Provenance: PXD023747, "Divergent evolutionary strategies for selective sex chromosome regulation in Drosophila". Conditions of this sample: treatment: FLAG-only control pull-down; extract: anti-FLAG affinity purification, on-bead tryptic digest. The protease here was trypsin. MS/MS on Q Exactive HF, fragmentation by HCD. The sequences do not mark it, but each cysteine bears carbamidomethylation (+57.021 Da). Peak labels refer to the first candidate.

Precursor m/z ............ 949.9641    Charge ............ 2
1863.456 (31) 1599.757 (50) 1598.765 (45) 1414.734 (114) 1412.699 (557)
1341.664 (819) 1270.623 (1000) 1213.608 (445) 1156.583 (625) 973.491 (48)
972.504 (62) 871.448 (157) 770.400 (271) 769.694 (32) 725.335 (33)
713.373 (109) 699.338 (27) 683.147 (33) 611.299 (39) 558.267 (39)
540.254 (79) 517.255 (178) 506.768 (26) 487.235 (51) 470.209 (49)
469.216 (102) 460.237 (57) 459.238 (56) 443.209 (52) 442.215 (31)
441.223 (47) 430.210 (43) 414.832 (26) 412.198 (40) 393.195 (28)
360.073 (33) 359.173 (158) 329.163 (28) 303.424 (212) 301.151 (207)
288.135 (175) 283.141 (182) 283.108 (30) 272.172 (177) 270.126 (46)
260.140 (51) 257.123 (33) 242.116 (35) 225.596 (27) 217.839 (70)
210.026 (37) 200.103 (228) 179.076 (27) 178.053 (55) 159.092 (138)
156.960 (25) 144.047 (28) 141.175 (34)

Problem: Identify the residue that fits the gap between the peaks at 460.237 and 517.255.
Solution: Peak-to-peak difference 57.018; matches glycine (G), residue mass 57.021.

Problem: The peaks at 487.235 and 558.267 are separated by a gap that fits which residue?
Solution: The two peaks differ by 71.032; this matches alanine (A), residue mass 71.037.

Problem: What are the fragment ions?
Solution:
m/z 272.172: y2 +PR
m/z 460.237: y4 +GM
m/z 517.255: y5 +G
m/z 713.373: y7 +PV
m/z 770.400: y8 +G
m/z 871.448: y9 +T
m/z 972.504: y10 +T
m/z 1156.583: y12 +PS
m/z 1213.608: y13 +G
m/z 1270.623: y14 +G
m/z 1341.664: y15 +A
m/z 1412.699: y16 +A
m/z 1598.765: y17 +W
m/z 200.103: b2 +AQ
m/z 301.151: b3 +T
m/z 487.235: b4 +W
m/z 558.267: b5 +A
m/z 443.209: y4-NH3
m/z 283.141: b3-H2O
m/z 469.216: b4-H2O
m/z 470.209: b4-NH3
m/z 540.254: b5-H2O
m/z 611.299: b6-H2O
m/z 725.335: b8-H2O
m/z 459.238: a4
m/z 242.116: internal GPS
m/z 257.123: internal AAGG
m/z 260.140: internal TW-CO
m/z 270.126: internal TW-H2O
m/z 288.135: internal TW
m/z 329.163: internal WAA
m/z 359.173: internal TWA
m/z 430.210: internal TWAA
m/z 442.215: internal PVGGM
m/z 159.092: immonium W
m/z 1599.757: y17 isotope

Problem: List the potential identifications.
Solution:
1. AQTWAAGGPSTTGPVGGMPR (0.99)

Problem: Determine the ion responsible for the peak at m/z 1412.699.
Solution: That's y16 at m/z 1412.699, in other words the last 16 residues (AAGGPSTTGPVGGMPR), charge 1+.

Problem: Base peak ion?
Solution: Ion: y14. m/z: 1270.623. Corresponds to the last 14 residues (GGPSTTGPVGGMPR), charge 1+.